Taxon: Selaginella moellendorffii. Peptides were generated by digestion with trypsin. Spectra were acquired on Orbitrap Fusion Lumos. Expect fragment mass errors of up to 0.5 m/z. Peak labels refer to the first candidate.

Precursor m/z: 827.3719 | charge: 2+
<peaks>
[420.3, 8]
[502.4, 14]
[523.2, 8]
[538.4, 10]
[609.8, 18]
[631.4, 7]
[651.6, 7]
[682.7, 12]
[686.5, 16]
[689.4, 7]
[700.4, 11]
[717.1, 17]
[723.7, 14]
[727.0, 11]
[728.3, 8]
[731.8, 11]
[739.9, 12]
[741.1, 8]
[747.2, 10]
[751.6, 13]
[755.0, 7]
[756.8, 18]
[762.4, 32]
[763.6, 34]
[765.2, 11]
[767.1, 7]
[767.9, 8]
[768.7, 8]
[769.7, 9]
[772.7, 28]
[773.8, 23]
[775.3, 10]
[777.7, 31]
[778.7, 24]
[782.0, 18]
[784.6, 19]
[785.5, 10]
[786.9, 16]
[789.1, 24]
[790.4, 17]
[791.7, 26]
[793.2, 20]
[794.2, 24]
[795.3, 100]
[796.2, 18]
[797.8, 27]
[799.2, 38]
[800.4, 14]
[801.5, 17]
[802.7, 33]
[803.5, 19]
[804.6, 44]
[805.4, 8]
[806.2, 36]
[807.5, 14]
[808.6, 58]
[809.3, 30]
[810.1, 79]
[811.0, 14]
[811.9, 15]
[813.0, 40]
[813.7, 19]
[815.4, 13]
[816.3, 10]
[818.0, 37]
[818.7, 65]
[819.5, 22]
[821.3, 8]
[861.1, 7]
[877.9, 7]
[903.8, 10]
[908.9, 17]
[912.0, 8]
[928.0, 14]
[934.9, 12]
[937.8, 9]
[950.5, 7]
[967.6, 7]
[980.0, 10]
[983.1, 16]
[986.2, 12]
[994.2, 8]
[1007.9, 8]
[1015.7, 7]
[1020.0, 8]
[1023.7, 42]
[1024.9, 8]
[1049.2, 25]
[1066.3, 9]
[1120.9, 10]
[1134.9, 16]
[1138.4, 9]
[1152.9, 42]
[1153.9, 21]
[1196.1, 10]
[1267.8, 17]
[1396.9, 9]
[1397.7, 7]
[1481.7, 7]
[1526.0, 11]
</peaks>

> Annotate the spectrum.
538.4 = y4, 723.7 = y6, 1023.7 = y9, 1152.9 = y10, 1267.8 = y11, 1396.9 = y12, 1526.0 = y13, 763.6 = y13++, 502.4 = b4, 631.4 = b5, 802.7 = b7, 784.6 = b7-H2O, 818.7 = precursor-H2O++, 803.5 = b7 isotope, 1024.9 = y9 isotope, 1153.9 = y10 isotope, 1397.7 = y12 isotope

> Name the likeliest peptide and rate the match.
* KEEDEGNENATVYR (prob. 0.99)

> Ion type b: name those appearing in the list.
b4, b5 and b7.

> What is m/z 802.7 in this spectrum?
At m/z 802.7: b7, corresponding to the first 7 residues (KEEDEGN), charge 1+.

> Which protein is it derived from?
Uncharacterized protein (SELMODRAFT_429182, D8T5B0), residues 121 to 134; number of other genes with the same peptide: 1.